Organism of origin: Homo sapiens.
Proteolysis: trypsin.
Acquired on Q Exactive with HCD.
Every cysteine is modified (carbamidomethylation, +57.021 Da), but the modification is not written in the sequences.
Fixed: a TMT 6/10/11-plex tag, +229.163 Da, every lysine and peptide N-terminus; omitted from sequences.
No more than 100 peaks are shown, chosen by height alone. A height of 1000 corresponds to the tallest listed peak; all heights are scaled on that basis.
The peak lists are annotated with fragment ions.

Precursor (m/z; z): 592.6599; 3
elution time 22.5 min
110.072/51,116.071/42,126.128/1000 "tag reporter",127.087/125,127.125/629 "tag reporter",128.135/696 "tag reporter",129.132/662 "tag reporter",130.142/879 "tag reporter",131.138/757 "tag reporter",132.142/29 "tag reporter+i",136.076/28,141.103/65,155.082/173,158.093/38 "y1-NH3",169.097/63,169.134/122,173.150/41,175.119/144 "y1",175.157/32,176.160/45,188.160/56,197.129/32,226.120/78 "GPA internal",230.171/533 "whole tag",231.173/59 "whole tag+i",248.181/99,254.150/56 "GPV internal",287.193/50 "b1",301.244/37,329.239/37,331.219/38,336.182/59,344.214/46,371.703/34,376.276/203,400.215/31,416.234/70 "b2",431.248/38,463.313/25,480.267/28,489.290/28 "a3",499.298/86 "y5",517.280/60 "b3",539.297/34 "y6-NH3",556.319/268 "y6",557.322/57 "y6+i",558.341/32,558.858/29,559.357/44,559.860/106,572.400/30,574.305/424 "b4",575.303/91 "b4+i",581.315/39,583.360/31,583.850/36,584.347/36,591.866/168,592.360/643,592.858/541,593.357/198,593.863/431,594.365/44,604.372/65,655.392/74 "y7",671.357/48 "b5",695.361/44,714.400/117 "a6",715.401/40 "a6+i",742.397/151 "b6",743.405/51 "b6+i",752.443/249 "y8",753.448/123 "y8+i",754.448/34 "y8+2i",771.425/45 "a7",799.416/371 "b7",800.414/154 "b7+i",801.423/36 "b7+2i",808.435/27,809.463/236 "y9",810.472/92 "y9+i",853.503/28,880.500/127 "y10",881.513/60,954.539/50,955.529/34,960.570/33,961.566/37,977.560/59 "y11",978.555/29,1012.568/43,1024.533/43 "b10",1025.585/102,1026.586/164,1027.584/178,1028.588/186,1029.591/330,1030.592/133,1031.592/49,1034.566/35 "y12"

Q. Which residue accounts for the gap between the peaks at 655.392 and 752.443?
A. Observed difference: 97.051. Matching residue: proline (P). Residue mass: 97.053.

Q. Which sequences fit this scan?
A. GETGPAGPAGPVGPVGAR
Match probability: 99%